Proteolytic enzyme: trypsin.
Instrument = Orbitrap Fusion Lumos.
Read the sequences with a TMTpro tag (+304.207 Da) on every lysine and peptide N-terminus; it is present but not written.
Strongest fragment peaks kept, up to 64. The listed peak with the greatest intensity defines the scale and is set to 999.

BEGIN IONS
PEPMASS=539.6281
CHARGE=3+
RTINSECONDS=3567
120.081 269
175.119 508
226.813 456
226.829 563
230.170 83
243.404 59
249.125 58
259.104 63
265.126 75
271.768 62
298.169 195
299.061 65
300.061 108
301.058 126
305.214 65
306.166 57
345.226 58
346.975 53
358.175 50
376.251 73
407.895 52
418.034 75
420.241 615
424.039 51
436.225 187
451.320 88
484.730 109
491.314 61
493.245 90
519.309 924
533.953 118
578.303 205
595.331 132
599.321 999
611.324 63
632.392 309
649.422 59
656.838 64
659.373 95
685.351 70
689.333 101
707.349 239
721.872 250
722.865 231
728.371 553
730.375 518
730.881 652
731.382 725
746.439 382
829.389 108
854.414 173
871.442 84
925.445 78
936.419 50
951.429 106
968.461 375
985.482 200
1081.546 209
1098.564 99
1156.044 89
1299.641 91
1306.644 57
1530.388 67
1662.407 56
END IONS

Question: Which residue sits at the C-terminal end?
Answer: Arginine (R)

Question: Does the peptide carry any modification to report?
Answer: No modifications to list.

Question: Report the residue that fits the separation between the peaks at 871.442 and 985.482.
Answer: The step is 114.040; asparagine (N) has residue mass 114.043 and matches it.

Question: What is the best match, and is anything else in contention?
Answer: DVINFETYRR, probability 0.99

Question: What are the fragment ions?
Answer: y9(2+) (599.32) | b2 (519.31) | b1 (420.24) | y1 (175.12) | b4 (746.44) | y7-NH3 (968.46) | b3 (632.39) | Imm-F (120.08) | y5-NH3 (707.35) | y8-NH3 (1081.55) | y4-NH3 (578.30) | y7 (985.48) | y4(2+) (298.17) | y6(2+) (436.23) | y6-NH3 (854.41) | y4 (595.33) | parent-NH3(3+) (533.95) | y7-NH3(2+) (484.73) | y8 (1098.56) | y7(2+) (493.25) | y6 (871.44) | whole tag (305.21) | a2 (491.31)

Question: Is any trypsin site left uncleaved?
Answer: Total missed: 1 (after R9).

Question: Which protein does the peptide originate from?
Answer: Uncharacterized protein (Bd3499, Q6MHP1), residues 67 to 76.